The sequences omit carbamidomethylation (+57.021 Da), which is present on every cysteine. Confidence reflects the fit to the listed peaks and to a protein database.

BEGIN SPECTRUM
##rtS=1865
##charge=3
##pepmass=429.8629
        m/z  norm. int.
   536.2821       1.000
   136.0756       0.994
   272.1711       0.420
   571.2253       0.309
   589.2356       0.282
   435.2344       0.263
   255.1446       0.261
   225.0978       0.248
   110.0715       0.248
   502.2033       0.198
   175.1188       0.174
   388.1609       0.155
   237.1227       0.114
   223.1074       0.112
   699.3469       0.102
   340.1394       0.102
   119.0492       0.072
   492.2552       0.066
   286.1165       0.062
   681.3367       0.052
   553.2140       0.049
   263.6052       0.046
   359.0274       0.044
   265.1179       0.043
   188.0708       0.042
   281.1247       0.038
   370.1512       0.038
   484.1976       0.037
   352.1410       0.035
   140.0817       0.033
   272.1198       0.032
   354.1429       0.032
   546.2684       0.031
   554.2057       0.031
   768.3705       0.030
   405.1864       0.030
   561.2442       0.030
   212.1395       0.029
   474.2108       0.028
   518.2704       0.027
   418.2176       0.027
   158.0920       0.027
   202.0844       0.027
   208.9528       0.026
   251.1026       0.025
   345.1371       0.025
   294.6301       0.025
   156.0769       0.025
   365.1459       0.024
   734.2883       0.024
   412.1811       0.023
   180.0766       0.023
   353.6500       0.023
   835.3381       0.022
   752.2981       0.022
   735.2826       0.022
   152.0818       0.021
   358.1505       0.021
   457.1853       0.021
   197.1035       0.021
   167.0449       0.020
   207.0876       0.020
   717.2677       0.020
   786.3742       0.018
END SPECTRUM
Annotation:
  175.12 y1
  272.17 y2
  435.23 y3
  536.28 y4
  699.35 y5
  786.37 y6
  225.10 b2
  388.16 b3
  502.20 b4
  589.24 b5
  752.30 b6
  158.09 y1-NH3
  255.14 y2-NH3
  518.27 y4-H2O
  681.34 y5-H2O
  768.37 y6-H2O
  207.09 b2-H2O
  370.15 b3-H2O
  484.20 b4-H2O
  571.23 b5-H2O
  286.12 b5-H2O++
  734.29 b6-H2O
  835.34 b7-H2O
  197.10 a2
  474.21 a4
  561.24 a5
  223.11 SY-CO internal
  237.12 YT-CO internal
  251.10 SY internal
  265.12 YT internal
  365.15 SYN internal
  110.07 imm(H)
  136.08 imm(Y)
Ranking:
- HSYNSYTYPR	99%
Modifications: none; Monoisotopic mass: 1286.5680 Da; Error: -0.9 ppm; Matched intensity: 84%; Neutral mass: 1286.567 Da

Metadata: Sample species: Homo sapiens. Precursors were fragmented using HCD.